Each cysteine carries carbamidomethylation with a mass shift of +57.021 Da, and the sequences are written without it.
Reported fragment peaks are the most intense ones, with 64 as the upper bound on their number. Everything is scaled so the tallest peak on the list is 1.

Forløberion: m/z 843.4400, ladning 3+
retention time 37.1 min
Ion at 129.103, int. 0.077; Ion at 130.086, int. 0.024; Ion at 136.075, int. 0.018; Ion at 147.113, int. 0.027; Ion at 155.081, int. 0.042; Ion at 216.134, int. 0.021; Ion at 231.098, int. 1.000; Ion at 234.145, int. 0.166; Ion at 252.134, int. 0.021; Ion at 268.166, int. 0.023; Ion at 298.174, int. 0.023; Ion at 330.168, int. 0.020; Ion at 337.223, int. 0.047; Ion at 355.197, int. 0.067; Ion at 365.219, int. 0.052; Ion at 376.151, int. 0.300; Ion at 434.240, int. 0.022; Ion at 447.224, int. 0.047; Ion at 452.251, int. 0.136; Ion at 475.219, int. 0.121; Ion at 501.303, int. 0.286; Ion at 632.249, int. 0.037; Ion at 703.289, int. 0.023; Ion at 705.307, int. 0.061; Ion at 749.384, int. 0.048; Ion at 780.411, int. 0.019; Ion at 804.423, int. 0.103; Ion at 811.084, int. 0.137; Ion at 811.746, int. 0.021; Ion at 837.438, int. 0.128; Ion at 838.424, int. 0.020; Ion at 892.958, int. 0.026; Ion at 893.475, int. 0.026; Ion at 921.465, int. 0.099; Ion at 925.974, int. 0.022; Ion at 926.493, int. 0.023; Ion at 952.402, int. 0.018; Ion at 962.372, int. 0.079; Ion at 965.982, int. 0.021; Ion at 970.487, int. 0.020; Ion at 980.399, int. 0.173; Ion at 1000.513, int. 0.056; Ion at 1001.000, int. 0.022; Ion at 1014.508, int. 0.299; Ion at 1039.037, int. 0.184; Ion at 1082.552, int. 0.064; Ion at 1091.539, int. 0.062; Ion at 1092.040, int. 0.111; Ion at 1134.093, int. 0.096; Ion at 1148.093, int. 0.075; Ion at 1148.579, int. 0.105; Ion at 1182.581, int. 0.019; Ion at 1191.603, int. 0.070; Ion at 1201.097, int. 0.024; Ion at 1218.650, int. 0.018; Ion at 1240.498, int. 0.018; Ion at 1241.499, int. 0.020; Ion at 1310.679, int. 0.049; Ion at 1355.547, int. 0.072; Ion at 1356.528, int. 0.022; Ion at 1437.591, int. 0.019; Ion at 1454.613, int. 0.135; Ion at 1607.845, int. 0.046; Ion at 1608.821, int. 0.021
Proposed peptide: PPGLSPEATAPVTPSRPEGGEPGLSK
ID confidence: 99%
Next best: none
Formula: C110H178N30O38; Error: +2.5 ppm; Bonds covered: 14 of 25; From protein: Partner of Y14 and mago (PYM1, Q9BRP8); Location: 60-85; Species: Homo sapiens; Neutral mass: 2527.298 Da
Peak identities: 147.113 [y1], 234.145 [y2], 501.303 [y5], 970.487 [y10], 1310.679 [y13], 1607.845 [y16], 804.423 [y16^2+], 925.974 [y19^2+], 1039.037 [y21^2+], 1082.552 [y22^2+], 811.084 [y25^3+], 252.134 [b3], 365.219 [b4], 452.251 [b5], 749.384 [b8], 921.465 [b10], 1218.650 [b13], 892.958 [b18^2+], 1014.508 [b21^2+], 1091.539 [b23^2+], 1148.093 [b24^2+], 1191.603 [b25^2+], 129.103 [y1-18], 130.086 [y1-17], 216.134 [y2-18], 434.240 [b5-18], 1000.513 [b11-18], 1182.581 [b25-18^2+], 337.223 [a4], 893.475 [a10], 837.438 [precursor-18^3+], 155.081 [PG internal], 268.166 [PGL internal], 298.174 [LSP internal], 355.197 [PGLS internal], 1092.040 [b23^2+ isotope]

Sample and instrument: Species of origin: Homo sapiens. Fragmented using HCD.